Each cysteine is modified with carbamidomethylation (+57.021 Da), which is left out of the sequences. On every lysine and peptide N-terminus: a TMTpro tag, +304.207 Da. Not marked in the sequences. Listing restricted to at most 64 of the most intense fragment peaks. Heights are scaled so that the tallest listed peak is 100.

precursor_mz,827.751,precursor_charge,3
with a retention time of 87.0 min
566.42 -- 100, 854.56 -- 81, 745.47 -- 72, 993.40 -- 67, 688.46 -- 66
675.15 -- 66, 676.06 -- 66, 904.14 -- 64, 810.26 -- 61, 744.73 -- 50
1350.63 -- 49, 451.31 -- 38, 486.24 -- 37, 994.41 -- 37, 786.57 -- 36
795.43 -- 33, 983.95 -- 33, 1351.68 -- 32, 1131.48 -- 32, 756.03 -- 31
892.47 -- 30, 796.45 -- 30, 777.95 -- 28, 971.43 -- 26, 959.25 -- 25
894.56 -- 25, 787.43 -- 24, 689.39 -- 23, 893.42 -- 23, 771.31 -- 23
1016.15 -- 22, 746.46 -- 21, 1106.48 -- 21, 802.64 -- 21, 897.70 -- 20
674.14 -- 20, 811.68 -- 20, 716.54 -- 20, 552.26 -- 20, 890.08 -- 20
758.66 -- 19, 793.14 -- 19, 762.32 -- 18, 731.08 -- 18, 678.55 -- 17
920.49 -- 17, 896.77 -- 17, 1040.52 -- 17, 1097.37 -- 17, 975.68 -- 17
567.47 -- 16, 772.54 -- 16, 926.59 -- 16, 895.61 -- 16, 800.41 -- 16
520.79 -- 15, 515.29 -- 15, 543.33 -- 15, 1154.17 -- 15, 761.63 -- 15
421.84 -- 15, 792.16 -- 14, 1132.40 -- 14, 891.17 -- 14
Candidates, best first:
1. THVEAECPFLTFDDLLNR (confident, 99%)
Modifications: only the fixed ones
Molecular formula: C104[13C]7H170N26[15N]2O34S
Calculated monoisotopic mass: 2480.2331 Da
Share of listed intensity explained: 48%
Source protein: Asparagine--tRNA ligase, cytoplasmic (NARS1, O43776)
Protein positions: 336-353
Organism: Homo sapiens
Precursor neutral mass: 2480.231 Da
Specificity: one end was not made by the enzyme
Residues the ladder does not order: T1-H2, P8-F9, L16-N17
Labelled peaks:
515.29 → y(4)+
745.47 → y(6)+
892.47 → y(7)+
993.40 → y(8)+
1106.48 → y(9)+
1350.63 → y(11)+
756.03 → y(12)++
920.49 → y(15)++
543.33 → b(2)+
771.31 → b(4)+
421.84 → b(5)++
971.43 → b(6)+
486.24 → b(6)++
1131.48 → b(7)+
566.42 → b(7)++
688.46 → b(9)++
744.73 → b(10)++
795.43 → b(11)++
926.59 → b(13)++
983.95 → b(14)++
1040.52 → b(15)++
1154.17 → b(17)++
786.57 → b(11)-H2O++
746.46 → y(6)+ isotope
994.41 → y(8)+ isotope
1132.40 → b(7)+ isotope
1351.68 → y(11)+ isotope

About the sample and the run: Taxonomy: Homo sapiens. Digestion of the proteins employed trypsin. Which instrument and fragmentation? Orbitrap Eclipse and CID. The fragment scans are low resolution (about ±0.5 m/z).